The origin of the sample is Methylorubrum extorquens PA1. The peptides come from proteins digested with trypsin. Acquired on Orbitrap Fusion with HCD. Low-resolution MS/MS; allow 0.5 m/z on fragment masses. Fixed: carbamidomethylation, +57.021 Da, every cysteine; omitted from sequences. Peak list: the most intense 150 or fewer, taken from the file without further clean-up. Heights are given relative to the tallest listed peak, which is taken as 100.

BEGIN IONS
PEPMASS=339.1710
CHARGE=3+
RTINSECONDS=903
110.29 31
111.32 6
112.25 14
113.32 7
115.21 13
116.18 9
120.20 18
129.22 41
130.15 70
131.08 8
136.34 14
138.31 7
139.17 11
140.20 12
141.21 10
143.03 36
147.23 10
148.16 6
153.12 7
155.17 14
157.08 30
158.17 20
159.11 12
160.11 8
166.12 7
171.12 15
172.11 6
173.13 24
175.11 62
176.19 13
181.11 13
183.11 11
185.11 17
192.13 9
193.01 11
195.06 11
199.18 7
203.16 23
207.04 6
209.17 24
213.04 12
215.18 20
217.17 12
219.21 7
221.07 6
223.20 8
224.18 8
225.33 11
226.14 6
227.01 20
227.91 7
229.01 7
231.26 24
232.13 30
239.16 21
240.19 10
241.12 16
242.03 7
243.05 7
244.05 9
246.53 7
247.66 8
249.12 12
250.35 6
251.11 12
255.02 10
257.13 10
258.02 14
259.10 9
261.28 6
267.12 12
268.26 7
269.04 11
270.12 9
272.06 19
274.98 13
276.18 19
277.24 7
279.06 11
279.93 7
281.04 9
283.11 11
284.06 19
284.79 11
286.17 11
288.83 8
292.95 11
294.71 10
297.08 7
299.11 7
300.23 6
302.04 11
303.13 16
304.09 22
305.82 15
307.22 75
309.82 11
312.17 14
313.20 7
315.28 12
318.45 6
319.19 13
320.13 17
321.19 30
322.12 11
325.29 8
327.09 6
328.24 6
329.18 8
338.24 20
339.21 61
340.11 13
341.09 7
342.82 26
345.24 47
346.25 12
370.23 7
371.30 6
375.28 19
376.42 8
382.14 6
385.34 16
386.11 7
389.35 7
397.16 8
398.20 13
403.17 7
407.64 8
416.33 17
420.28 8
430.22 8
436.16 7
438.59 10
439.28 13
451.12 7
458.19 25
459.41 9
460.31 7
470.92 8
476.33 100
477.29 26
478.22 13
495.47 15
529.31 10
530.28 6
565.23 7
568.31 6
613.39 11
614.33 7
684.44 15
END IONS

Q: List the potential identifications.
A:
#1 TTEAHMLGR, probability 99%

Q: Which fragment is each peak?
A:
175.11	y1+
232.13	y2+
345.24	y3+
476.33	y4+
613.39	y5+
307.22	y5++
684.44	y6+
342.82	y6++
203.16	b2+
403.17	b4+
157.08	y1-H2O+
185.11	b2-H2O+
477.29	y4+ isotope

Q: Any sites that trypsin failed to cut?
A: Zero missed sites.

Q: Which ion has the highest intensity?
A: That's y4+ at m/z 476.33, in other words the last 4 residues (MLGR), charge 1+.